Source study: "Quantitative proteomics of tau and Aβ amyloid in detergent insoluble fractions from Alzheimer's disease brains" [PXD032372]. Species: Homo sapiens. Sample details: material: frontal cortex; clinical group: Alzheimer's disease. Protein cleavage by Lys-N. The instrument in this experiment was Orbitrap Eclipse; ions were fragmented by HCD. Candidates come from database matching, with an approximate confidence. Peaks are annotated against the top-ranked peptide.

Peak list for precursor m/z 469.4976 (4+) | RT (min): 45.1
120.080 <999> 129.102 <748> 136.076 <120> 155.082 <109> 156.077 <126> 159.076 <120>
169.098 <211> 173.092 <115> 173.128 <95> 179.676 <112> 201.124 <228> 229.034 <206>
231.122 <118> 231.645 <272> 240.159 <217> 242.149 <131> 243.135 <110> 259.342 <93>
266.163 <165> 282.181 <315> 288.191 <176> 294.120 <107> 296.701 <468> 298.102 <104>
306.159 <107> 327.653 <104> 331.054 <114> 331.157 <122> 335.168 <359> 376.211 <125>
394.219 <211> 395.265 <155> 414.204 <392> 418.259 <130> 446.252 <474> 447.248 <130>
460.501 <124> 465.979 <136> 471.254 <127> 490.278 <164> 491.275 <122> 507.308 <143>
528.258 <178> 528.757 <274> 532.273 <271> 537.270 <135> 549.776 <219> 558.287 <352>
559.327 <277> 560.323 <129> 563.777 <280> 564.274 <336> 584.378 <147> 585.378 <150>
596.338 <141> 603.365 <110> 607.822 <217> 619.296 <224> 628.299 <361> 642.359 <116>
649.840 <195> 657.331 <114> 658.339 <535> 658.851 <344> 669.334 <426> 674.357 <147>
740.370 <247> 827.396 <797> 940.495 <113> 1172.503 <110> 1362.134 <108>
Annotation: b2 = 266.163 | y5^2 = 335.168 | b3-H2O = 376.211 | b3 = 394.219 | y7^2 = 414.204 | b4-NH3 = 490.278 | b4 = 507.308 | y9^2 = 528.258 | y4 = 532.273 | y14^3 = 537.270 | y10^2 = 563.777 | y10^2 13C = 564.274 | b5-NH3 = 603.365 | y11-H2O^2 = 619.296 | y11^2 = 628.299 | y5 = 669.334 | y6 = 740.370 | y7 = 827.396 | y8 = 940.495
Putative peptide: KHQLLEADISAHEDRL
Est. probability: 0.99
Mods: none
Formula: C80H131N25O27
Intensity explained: 32%
Backbone bonds with an ion: 11 of 15
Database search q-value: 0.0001
Source protein: Spectrin alpha chain, non-erythrocytic 1 (SPTAN1, Q13813)
Protein's organism: Homo sapiens
Residues the ladder does not order: K1-H2, E13-L16